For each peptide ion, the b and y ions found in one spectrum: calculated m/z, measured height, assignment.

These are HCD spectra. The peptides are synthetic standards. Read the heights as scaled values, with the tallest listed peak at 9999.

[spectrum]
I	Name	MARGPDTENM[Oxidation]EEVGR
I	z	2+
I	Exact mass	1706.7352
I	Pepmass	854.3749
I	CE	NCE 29
Product m/z	relative abundance	Annotation
175.119	362	y1
331.209	1836	y3
359.186	1416	b3
460.251	690	y4
628.287	9999	b6
689.274	637	b12^2
850.372	771	y7
858.377	555	b8
1080.463	4887	y9
1292.542	523	y11
1349.564	666	y12
1377.541	667	b12
1533.631	568	b14

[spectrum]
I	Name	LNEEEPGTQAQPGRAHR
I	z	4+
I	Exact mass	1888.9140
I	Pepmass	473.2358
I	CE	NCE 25
Product m/z	relative abundance	Annotation
175.119	1610	y1
228.134	3874	b2
340.853	600	y9^3
347.199	2401	y6^2
357.177	838	b3
374.536	1266	y10^3
411.228	1878	y7^2
425.894	6606	y12^3
446.747	9047	y8^2
486.219	1089	b4
510.776	9999	y9^2
561.300	3344	y10^2
589.810	3308	y11^2
615.262	2339	b5
638.337	3845	y12^2
767.379	486	y14^2
769.336	1057	b7

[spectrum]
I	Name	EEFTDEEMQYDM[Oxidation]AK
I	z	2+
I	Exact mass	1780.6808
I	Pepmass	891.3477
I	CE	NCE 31
Product m/z	relative abundance	Annotation
147.113	890	y1
218.150	1319	y2
259.092	9999	b2
365.185	3298	y3
406.161	1666	b3
480.212	4687	y4
507.209	454	b4
622.235	1488	b5
643.276	6684	y5
751.278	495	b6
762.305	240	y12^2
771.334	3772	y6
880.321	515	b7
902.375	6279	y7
1031.417	5175	y8
1160.460	3488	y9
1275.487	4777	y10
1376.534	3359	y11
1523.603	1139	y12